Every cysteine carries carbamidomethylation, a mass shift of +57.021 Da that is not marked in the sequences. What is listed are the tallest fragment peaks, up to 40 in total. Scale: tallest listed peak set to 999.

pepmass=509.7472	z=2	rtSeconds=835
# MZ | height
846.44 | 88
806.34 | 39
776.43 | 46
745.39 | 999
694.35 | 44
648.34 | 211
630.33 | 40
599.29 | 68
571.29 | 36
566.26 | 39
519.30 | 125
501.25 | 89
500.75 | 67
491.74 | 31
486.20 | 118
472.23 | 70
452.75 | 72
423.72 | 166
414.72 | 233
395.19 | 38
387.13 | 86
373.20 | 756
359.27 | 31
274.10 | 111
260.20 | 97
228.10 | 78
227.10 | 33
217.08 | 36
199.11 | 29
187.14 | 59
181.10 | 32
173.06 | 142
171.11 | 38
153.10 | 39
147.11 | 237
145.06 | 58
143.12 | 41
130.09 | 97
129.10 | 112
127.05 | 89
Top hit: GDTPECVLK
Confidence: 0.99
Modified residues: only the fixed ones
Molecular formula: C42H71N11O16S
Theoretical neutral mass: 1017.4801 Da
Error: -0.2 ppm
Backbone bonds with an ion: 7 of 8
Order not shown by the fragments: G1-D2
Fragment annotation:
129.10 y1-H2O
130.09 y1-NH3
145.06 a2
147.11 y1
171.11 int(TP-CO)
173.06 b2
181.10 int(TP-H2O)
199.11 int(TP)
217.08 int(DT)
227.10 int(PE)
260.20 y2
274.10 b3
359.27 y3
373.20 y6 2+
387.13 int(PEC)
414.72 y7-H2O 2+
423.72 y7 2+
472.23 y8-H2O 2+
486.20 int(PECV)
500.75 parent-H2O 2+
519.30 y4
599.29 int(PECVL)
630.33 y5-H2O
648.34 y5
745.39 y6
846.44 y7

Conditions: Sample: Scophthalmus maximus. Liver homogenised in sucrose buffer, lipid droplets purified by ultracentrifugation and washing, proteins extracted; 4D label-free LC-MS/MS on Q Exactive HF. Cleavage enzyme: trypsin. Fragmentation was carried out by HCD, with Q Exactive HF as the instrument.